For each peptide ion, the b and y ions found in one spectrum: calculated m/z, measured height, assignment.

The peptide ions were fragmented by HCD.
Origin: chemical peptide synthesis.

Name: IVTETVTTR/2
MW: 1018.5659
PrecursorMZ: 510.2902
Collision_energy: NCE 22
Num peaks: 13
213.160 48 b2
276.167 1 y2
314.207 5 b3
377.214 5 y3
404.214 15 y7 2+
443.250 2 b4
453.748 3 y8 2+
476.283 5 y4
544.298 1 b5
577.330 15 y5
706.373 10 y6
807.421 100 y7
906.489 6 y8

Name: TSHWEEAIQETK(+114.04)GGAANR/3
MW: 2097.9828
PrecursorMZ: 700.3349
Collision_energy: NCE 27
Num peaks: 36
289.162 4 y2
326.146 19 b3
360.199 6 y3
394.212 16 y7 2+
421.177 5 b7 2+
431.236 6 y4
444.736 22 y8 2+
477.719 4 b8 2+
488.258 18 y5
509.257 6 y9 2+
512.225 10 b4
541.749 6 b9 2+
545.279 100 y6
573.286 11 y10 2+
606.270 4 b10 2+
629.829 6 y11 2+
641.268 8 b5
665.347 3 y12 2+
729.868 5 y13 2+
770.310 11 b6
777.863 5 b12 2+
787.417 32 y7
794.390 7 y14 2+
806.374 2 b13 2+
841.348 48 b7
887.429 16 y15 2+
888.465 29 y8
905.921 2 b16 2+
954.432 39 b8
955.959 4 y16 2+
999.475 5 y17 2+
1017.507 24 y9
1082.490 13 b9
1145.566 15 y10
1211.533 10 b10
1312.580 6 b11

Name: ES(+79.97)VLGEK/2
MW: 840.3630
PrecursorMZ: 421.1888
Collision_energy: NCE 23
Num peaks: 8
147.113 9 y1
276.155 4 y2
297.048 2 b2
333.177 100 y3
396.117 1 b3
446.261 46 y4
545.329 4 y5
712.328 2 y6

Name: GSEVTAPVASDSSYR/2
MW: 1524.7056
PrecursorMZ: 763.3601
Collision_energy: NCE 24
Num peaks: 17
145.061 1 b2
274.103 11 b3
373.172 8 b4
474.219 7 b5
491.235 8 y9 2+
512.246 3 y4
526.754 3 y10 2+
545.257 19 b6
626.812 1 y12 2+
627.273 1 y5
714.305 5 y6
785.342 6 y7
884.411 2 y8
981.464 100 y9
1052.501 19 y10
1153.548 26 y11
1252.617 2 y12

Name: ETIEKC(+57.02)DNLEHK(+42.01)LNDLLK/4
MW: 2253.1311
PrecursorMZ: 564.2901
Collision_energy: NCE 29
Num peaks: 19
147.113 34 y1
187.144 6 y3 2+
260.197 17 y2
373.281 9 y3
443.274 5 y7 2+
488.308 6 y4
511.803 31 y8 2+
576.325 34 y9 2+
594.645 100 y14 3+
602.351 23 y5
632.867 35 y10 2+
637.660 97 y15 3+
675.354 87 y16 3+
689.888 26 y11 2+
709.037 20 y17 3+
715.435 25 y6
747.402 24 y12 2+
827.417 66 y13 2+
885.540 21 y7

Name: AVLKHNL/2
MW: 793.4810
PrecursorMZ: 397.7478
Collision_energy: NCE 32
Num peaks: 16
132.102 6 y1
171.113 40 b2
246.145 13 y2
256.153 2 y4 2+
275.179 3 b5 2+
284.197 4 b3
312.695 16 y5 2+
332.200 5 b6 2+
362.229 16 y6 2+
383.204 100 y3
412.292 2 b4
511.299 50 y4
549.351 6 b5
624.383 57 y5
663.394 5 b6
723.451 5 y6

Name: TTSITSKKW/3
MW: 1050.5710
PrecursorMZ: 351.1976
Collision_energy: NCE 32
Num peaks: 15
203.103 16 b2
205.097 17 y1
274.663 4 y4 2+
290.135 1 b3
325.187 23 y5 2+
333.192 100 y2
381.729 14 y6 2+
403.219 2 b4
425.245 14 y7 2+
461.287 27 y3
475.769 4 y8 2+
548.319 35 y4
649.367 98 y5
762.451 11 y6
849.483 5 y7

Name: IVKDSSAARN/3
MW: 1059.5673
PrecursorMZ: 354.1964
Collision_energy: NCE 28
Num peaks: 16
133.061 5 y1
180.603 1 y3 2+
213.160 6 b2
216.122 4 y4 2+
289.162 9 y2
360.199 58 y3
424.715 80 y8 2+
431.236 56 y4
456.282 2 b4
474.249 51 y9 2+
518.268 15 y5
543.314 2 b5
605.300 31 y6
630.346 3 b6
720.327 100 y7
848.422 3 y8

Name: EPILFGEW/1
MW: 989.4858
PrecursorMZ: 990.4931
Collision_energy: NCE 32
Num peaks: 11
205.097 95 y1
227.103 25 b2
334.140 75 y2
340.187 75 b3
391.161 12 y3
453.271 100 b4
538.230 27 y4
600.339 25 b5
651.314 14 y5
657.361 19 b6
786.403 17 b7

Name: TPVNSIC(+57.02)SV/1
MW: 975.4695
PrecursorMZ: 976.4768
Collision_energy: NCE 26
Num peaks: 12
199.108 10 b2
298.176 13 b3
365.149 43 y3
412.219 60 b4
478.233 10 y4
499.251 71 b5
612.335 100 b6
679.308 31 y6
772.366 62 b7
778.376 7 y7
859.398 21 b8
875.429 21 y8

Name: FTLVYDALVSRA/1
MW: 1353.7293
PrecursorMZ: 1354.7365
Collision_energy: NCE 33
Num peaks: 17
246.156 2 y2
249.123 2 b2
333.188 4 y3
362.207 5 b3
432.257 2 y4
461.276 6 b4
545.341 9 y5
616.378 100 y6
731.405 5 y7
739.366 3 b6
810.403 7 b7
894.468 1 y8
923.487 4 b8
993.536 1 y9
1022.556 2 b9
1106.620 1 y10
1265.689 10 b11

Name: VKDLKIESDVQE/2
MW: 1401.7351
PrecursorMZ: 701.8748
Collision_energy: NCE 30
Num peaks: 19
148.060 52 y1
228.171 26 b2
276.119 81 y2
343.198 22 b3
375.187 12 y3
456.282 26 b4
514.785 52 b9 2+
564.319 32 b10 2+
584.377 19 b5
628.348 54 b11 2+
652.341 14 y11 2+
697.461 26 b6
826.503 28 b7
947.468 13 y8
1028.562 65 b9
1060.552 7 y9
1127.631 100 b10
1175.579 28 y10
1255.689 9 b11

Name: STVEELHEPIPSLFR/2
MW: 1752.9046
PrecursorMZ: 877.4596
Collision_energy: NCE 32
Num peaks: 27
175.119 7 y1
189.087 4 b2
288.155 3 b3
322.187 2 y2
417.198 8 b4
522.303 2 y4
546.241 14 b5
548.301 11 y9 2+
604.843 4 y10 2+
619.356 27 y5
659.325 6 b6
669.364 3 y11 2+
732.440 2 y6
733.886 7 y12 2+
783.420 6 y13 2+
796.384 18 b7
829.493 100 y7
833.944 1 y14 2+
925.426 27 b8
958.536 39 y8
1022.479 2 b9
1095.595 47 y9
1135.563 8 b10
1208.679 12 y10
1337.721 6 y11
1466.764 5 y12
1579.800 1 b14